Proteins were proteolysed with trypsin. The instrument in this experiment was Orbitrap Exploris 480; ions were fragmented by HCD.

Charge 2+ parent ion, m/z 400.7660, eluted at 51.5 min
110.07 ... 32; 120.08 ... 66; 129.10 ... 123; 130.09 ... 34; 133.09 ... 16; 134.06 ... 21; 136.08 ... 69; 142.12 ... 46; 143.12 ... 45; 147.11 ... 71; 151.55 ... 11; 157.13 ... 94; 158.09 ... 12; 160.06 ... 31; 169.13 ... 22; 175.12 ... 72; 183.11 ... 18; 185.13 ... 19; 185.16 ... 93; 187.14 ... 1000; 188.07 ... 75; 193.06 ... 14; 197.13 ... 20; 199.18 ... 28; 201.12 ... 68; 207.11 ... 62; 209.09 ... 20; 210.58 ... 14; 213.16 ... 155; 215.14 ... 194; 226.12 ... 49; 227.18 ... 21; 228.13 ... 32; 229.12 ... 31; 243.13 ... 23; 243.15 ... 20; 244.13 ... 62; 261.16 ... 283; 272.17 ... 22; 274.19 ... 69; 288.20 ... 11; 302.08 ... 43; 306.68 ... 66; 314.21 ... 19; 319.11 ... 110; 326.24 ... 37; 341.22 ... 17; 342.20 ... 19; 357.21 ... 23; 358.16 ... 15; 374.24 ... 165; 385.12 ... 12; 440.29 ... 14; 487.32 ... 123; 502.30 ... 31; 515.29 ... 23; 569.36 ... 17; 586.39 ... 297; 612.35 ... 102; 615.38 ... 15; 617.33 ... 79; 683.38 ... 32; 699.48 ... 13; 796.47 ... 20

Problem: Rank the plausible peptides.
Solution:
  TIVLINK, probability 99%

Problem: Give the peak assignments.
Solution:
- 129.10: y1-H2O
- 130.09: y1-NH3
- 147.11: y1
- 185.16: internal IV-CO
- 187.14: a2
- 197.13: b2-H2O
- 199.18: internal LI-CO
- 213.16: internal IV
- 215.14: b2
- 227.18: internal LI
- 228.13: internal IN
- 244.13: y2-NH3
- 261.16: y2
- 314.21: b3
- 326.24: internal IVL
- 341.22: internal LIN
- 357.21: y3-NH3
- 374.24: y3
- 440.29: internal VLIN
- 487.32: y4
- 569.36: y5-NH3
- 586.39: y5
- 699.48: y6

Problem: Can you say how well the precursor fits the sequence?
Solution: A theoretical m/z of 400.7656 puts the error at +0.9 ppm.

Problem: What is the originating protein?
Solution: tRNA modification GTPase MnmE (mnmE, A0A857DLH0), residues 331 to 337.